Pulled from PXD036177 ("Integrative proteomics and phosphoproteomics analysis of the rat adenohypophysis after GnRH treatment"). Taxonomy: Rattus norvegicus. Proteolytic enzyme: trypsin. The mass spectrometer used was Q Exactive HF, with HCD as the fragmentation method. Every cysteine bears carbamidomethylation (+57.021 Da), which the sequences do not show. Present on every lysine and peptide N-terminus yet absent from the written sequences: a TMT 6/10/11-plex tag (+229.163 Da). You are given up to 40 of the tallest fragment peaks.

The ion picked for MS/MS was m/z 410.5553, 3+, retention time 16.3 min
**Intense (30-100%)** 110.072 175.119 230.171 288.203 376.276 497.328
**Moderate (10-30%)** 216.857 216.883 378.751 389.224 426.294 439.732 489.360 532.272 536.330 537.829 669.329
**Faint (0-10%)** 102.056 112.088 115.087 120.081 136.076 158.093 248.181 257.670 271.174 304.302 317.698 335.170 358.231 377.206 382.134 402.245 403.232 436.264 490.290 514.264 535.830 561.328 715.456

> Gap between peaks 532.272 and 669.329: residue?
The gap amounts to 137.057; the matching residue is histidine (H) at residue mass 137.059.

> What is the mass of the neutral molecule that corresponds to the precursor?
Computed: 1228.644 Da. Method: (m/z − 1.00728) × 3.

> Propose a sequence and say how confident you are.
{"M(+15.99)LAHEDLR": "99%"}

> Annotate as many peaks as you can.
102.056 → immonium E
110.072 → immonium H
112.088 → immonium R-NH3
158.093 → y(1)-NH3
175.119 → y(1)
230.171 → intact tag
271.174 → y(2)-NH3
288.203 → y(2)
335.170 → y(5)++
377.206 → b(1)
382.134 → internal-HED
389.224 → p-CH4SO+++
403.232 → y(3)
426.294 → b(2)-CH4SO
490.290 → b(2)
497.328 → b(3)-CH4SO
514.264 → y(4)-H2O
532.272 → y(4)
561.328 → b(3)
669.329 → y(5)

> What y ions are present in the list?
y1, y2, y3, y4 and y5.